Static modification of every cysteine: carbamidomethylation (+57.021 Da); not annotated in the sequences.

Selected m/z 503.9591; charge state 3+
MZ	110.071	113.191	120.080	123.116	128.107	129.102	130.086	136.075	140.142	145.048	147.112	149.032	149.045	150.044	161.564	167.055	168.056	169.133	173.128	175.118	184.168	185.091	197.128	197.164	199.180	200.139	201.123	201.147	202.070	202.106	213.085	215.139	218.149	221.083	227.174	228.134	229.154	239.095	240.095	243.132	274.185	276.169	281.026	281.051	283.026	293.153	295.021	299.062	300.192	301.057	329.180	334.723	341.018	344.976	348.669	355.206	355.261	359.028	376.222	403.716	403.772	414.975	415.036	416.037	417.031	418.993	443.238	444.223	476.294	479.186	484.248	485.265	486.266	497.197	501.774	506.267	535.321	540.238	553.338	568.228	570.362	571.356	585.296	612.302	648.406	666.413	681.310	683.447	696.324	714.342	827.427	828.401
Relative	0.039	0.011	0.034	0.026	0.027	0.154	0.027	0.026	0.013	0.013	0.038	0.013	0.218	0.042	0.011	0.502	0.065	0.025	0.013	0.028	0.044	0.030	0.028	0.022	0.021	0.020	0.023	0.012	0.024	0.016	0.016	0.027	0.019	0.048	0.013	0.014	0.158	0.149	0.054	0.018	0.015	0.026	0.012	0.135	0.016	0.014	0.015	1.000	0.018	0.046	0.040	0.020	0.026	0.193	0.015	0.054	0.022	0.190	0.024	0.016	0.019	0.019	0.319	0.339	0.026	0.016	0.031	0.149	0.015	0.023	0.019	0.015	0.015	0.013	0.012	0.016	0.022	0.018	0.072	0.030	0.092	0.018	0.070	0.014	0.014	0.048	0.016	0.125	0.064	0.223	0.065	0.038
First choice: KIITNLIETEHAK
Confidence: 0.99
Formula: C67H116N18O21
Error: -0.5 ppm
Bonds covered: 8 of 12
Protein: Protein RED1 (RED1, P14291)
Neutral mass: 1508.855 Da
Identified fragments: y6 = 714.342; y1-H2O = 129.102; b6 = 683.447; b5 = 570.362; b5-NH3 = 553.338; y5 = 585.296; y7 = 827.427; y6-H2O = 696.324; y3 = 355.206; b6-NH3 = 666.413; H immonium = 110.071; y1 = 147.112; y1-NH3 = 130.086; b3-H2O++ = 169.133; y2-NH3 = 201.123; y2-H2O = 200.139; y4 = 484.248; y2 = 218.149; y6-H2O++ = 348.669; y5++ = 293.153

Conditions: Sample origin: Saccharomyces cerevisiae. Experimental condition: strain: VBD2070; material: meiotic cells; genotype: ndt80 deletion, Exo1-TAP, inducible CDC5; treatment: CDC5 induction; time: 8 h 15 min in meiosis (1 h 15 min after CDC5 induction); medium: sporulation medium; extract: Exo1-TAP pull-down, excised gel band. Proteolysis: trypsin. MS instrument: Q Exactive HF-X | fragmentation: HCD.